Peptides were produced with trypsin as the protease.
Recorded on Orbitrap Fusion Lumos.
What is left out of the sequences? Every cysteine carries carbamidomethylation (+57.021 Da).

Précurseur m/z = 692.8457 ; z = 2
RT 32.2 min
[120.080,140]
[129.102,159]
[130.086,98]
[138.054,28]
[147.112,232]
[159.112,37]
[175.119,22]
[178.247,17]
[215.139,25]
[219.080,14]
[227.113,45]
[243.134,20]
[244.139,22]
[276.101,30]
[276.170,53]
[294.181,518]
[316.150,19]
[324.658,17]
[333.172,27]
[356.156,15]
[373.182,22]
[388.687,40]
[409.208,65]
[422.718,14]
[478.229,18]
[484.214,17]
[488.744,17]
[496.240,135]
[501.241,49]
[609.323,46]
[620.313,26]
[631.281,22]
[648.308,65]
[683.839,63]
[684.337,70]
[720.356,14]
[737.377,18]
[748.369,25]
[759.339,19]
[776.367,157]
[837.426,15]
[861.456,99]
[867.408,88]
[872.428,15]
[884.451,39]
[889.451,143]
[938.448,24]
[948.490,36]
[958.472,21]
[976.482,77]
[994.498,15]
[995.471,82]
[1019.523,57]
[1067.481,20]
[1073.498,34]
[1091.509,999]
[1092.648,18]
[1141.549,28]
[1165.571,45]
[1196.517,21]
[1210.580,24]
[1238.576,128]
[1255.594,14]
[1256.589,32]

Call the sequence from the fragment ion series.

Precursor record: m/z 692.8457 | charge 2+ | neutral mass 1383.677 Da.

y ladder, starting at 19.018 for water plus a proton, read from the C-terminus:
y1 147.112: +128.094 = K
y2 294.181: +147.069 = F
y3 409.208: +115.027 = D
y4 496.240: +87.032 = S
y5 609.323: +113.083 = L/I
y6 737.377: +128.054 = Q
y7 884.451: +147.074 = F
y9 1141.549: +257.098 = a gap, perhaps A + W, or C(+57.02) + P, or E + Q
From the end of the y ladder to the whole peptide (MH+): 243.14 = a gap, perhaps D + K, or R + S

Here is the b series, read from the N-terminus and starting from a proton (1.007):
b2 244.139: +243.132 = a gap, perhaps D + K, or R + S
b3 373.182: +129.043 = E
b4 501.241: +128.059 = Q
b5 648.308: +147.067 = F
b6 776.367: +128.059 = Q
b7 889.451: +113.084 = L/I
b8 976.482: +87.031 = S
b9 1091.509: +115.027 = D
b10 1238.576: +147.067 = F
From the last b ion to the whole peptide (MH+, less water): 128.10 = K

Putting the steps together: {243.132}EQFQLSDFK. This is not a full sequence. L stands for leucine or isoleucine, which have the same mass.

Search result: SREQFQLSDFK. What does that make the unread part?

The gap of 243.132 is SR, calculated 243.133.
Total: 1383.678 Da calculated, 1383.677 Da from the precursor.

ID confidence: 99%
Peak annotations:
y1 147.112
y2 294.181
y3 409.208
y4 496.240
y5 609.323
y6 737.377
y7 884.451
y9 1141.549
b2 244.139
b3 373.182
b4 501.241
b5 648.308
b5^2 324.658
b6 776.367
b6^2 388.687
b7 889.451
b8 976.482
b8^2 488.744
b9 1091.509
b10 1238.576
y1-H2O 129.102
y1-NH3 130.086
y2-H2O 276.170
y4-H2O 478.229
y6-NH3 720.356
y8-H2O 994.498
b2-NH3 227.113
b3-NH3 356.156
b4-NH3 484.214
b5-NH3 631.281
b6-NH3 759.339
b7-NH3 872.428
b8-H2O 958.472
b9-H2O 1073.498
a5 620.313
a6 748.369
a7 861.456
a8 948.490
a10 1210.580
precursor-H2O^2 683.839
precursor-NH3^2 684.337
internal LSD 316.150
imm F 120.080
Probably mixed in: AM(ox)GIGAPNGNFYR, 2+, precursor 692.33. Ions: y1 175.119, b2 219.080, b3 276.101, y7 867.408, y8 938.448, y9 995.471, y11 1165.571